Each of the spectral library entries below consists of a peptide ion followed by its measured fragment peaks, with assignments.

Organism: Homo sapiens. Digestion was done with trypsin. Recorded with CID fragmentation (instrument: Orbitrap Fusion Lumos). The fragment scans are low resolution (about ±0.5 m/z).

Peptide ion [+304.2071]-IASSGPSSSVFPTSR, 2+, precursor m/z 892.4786
418.21 [17.65] b1
420.08 [16.93]
451.12 [28.00]
452.12 [8.64]
460.04 [9.49] y4
489.27 [11.19] b2
552.22 [32.54]
553.29 [8.36]
576.27 [7.04] b3
583.17 [12.82]
648.25 [14.49] y13²⁺
650.19 [10.40]
666.28 [53.96]
667.24 [30.42]
711.27 [17.37]
712.21 [13.79]
720.25 [11.12] b5
750.29 [8.66]
785.06 [7.87]
813.27 [7.54]
817.53 [6.95] b6
831.18 [11.41]
832.31 [21.41]
836.53 [8.76]
840.09 [12.78]
841.14 [32.23]
850.84 [9.38]
852.58 [7.43]
854.18 [6.84]
858.68 [8.33]
868.40 [15.65]
871.45 [23.57]
872.37 [11.79]
873.10 [7.38]
874.70 [23.03]
875.48 [30.66]
876.48 [8.28]
877.72 [9.63]
880.64 [26.00] y8
883.97 [100.00]
944.49 [10.49]
945.53 [12.98]
953.37 [36.72]
954.42 [61.47]
1040.39 [7.03]
1065.42 [8.12]
1118.30 [11.00]
1119.41 [29.83]
1122.38 [15.78]
1178.27 [10.17]
1208.27 [7.54]
1209.52 [10.03]
1233.34 [10.76]
1296.56 [23.55]
1325.57 [17.69]
1334.57 [23.01]
1365.53 [20.02]
1366.68 [9.47]
1367.59 [46.34]
1624.77 [24.60]
1625.86 [28.25]
1626.80 [21.58]
1627.79 [19.32]
1628.82 [13.50]
Match probability: 99%